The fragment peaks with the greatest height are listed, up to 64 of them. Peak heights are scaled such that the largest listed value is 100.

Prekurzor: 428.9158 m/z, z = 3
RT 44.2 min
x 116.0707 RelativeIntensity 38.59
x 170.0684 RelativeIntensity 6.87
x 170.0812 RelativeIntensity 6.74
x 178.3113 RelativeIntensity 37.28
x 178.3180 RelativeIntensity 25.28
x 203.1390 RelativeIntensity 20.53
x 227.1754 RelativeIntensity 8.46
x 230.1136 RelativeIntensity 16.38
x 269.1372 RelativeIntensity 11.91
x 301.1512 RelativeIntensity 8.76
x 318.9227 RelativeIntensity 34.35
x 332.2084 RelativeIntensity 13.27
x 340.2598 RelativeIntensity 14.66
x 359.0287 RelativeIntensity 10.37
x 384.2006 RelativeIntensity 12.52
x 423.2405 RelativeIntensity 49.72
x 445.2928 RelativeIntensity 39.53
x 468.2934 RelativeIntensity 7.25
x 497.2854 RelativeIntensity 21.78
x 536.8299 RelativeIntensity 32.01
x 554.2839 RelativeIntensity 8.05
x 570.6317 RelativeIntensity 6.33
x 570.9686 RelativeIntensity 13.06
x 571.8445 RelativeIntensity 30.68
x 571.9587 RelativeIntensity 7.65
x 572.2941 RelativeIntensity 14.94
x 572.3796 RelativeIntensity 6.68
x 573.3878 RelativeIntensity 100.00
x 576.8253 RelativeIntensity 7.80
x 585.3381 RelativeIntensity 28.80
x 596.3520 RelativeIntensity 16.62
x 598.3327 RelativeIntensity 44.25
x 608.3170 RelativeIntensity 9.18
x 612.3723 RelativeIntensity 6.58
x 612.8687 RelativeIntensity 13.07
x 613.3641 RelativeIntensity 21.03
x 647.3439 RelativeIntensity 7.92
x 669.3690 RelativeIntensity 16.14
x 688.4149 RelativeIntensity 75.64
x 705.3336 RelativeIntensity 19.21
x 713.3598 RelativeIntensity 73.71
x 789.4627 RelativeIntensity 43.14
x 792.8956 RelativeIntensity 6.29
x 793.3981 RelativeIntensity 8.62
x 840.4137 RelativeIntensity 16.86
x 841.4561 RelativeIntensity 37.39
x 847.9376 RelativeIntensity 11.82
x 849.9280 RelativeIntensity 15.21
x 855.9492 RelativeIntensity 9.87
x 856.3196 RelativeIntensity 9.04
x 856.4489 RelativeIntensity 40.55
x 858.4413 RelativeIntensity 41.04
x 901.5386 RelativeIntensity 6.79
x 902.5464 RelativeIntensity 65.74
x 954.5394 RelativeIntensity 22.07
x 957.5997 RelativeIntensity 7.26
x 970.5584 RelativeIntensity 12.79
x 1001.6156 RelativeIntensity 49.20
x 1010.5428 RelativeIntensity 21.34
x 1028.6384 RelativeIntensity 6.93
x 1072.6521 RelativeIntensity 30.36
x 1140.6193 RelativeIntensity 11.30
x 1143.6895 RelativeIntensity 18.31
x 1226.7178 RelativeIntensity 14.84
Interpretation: KWIKDTIVANP
Confidence: 0.99
Formula: C60H97N15O16 | Precursor mass error: +1.4 ppm | Matched intensity: 58% | Bonds covered: 10 of 10 | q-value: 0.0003 | Stretches of unproven order: none
Peak identities:
ion	m/z
y1	116.0707
y2	230.1136
y3	301.1512
y9	970.5584
z4	384.2006
z5	497.2854
z6	598.3327
z7	713.3598
z8	841.4561
z9	954.5394
z10	1140.6193
b10^2+	585.3381
c2	332.2084
c3	445.2928
c4	573.3878
c5	688.4149
c6	789.4627
c7	902.5464
c8	1001.6156
c9	1072.6521
c9^2+	536.8299
b10-NH3^2+	576.8253
c4-H	572.3796
c7-H	901.5386
prec-NH3^3+	423.2405

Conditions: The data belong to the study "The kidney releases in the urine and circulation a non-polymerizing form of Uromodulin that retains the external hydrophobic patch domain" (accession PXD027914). Biological source: Homo sapiens. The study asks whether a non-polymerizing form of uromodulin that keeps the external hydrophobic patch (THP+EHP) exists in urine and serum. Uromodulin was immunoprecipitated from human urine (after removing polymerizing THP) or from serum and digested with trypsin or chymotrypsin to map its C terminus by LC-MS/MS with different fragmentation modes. Experimental condition: method: Orbitrap Fusion Lumos, trypsin digest, EThcD. Peptides were generated by digestion with trypsin. Peptide fragmentation: EThcD.